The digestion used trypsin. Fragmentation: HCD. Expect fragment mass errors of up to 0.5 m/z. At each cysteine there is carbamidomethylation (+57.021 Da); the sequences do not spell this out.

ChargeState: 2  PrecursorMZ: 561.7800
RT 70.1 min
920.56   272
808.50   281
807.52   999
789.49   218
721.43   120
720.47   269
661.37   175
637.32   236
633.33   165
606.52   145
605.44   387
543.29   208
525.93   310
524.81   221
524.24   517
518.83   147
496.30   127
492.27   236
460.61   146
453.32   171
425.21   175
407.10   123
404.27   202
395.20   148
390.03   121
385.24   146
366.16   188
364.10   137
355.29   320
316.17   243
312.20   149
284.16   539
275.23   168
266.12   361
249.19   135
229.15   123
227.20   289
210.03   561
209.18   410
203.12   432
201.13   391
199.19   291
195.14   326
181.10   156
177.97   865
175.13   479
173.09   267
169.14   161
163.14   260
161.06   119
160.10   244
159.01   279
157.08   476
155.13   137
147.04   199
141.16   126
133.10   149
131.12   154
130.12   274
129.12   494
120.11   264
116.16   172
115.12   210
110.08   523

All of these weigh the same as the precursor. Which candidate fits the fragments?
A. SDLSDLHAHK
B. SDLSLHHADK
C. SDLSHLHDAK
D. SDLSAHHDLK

A; SDLSDLHAHK.

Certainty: confident, 99%
Peak identities:
y7 807.52
y2 284.16
immonium H 110.08
y1-H2O 129.12
a2 175.13
b2 203.12
y5 605.44
y3 355.29
y7 isotope 808.50
y8 920.56
y6 720.47
b3 316.17
y4 492.27
y7-H2O 789.49
y7++ 404.27
y1 147.04
b4-H2O 385.24
y5 isotope 606.52
y6 isotope 721.43